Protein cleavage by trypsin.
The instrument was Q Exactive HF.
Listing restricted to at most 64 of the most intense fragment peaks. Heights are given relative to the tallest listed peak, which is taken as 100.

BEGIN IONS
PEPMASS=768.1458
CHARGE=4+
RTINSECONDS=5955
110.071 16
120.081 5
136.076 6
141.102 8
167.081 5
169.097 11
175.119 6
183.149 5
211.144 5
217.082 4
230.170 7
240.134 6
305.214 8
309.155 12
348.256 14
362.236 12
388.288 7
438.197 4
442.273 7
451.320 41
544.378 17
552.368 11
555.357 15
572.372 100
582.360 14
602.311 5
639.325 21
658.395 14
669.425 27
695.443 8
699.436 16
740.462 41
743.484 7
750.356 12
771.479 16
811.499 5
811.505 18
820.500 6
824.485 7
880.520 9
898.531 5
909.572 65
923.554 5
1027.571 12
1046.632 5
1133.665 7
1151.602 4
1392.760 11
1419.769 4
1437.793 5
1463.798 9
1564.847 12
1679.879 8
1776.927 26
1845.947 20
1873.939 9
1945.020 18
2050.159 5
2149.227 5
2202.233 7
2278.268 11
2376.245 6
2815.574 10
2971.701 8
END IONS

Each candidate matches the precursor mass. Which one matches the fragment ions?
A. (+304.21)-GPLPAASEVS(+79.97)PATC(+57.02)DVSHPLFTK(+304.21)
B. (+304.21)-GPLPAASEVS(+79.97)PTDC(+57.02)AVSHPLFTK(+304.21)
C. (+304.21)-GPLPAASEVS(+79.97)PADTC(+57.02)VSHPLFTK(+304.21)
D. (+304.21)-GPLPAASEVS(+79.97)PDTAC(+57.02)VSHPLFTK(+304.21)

The answer is D.

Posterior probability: 99%
Assigned peaks: imm H 110.071; imm F 120.081; internal PA-CO 141.102; internal PA 169.097; internal PL-CO 183.149; internal PL 211.144; internal SE 217.082; internal PAA 240.134; intact tag 305.214; b_1 362.236; y_1 451.320; a_3 544.378; y_2 552.368; b_3 572.372; b_4 669.425; y_3 699.436; b_5 740.462; b_6 811.499; b_7-H2O 880.520; b_7 898.531; y_5 909.572; b_8 1027.571; y_6 1046.632; y_7 1133.665; y_9 1392.760; y_10 1463.798; y_11 1564.847; y_12 1679.879; y_13 1776.927; y_14-H3PO4 1845.947; y_15-H3PO4 1945.020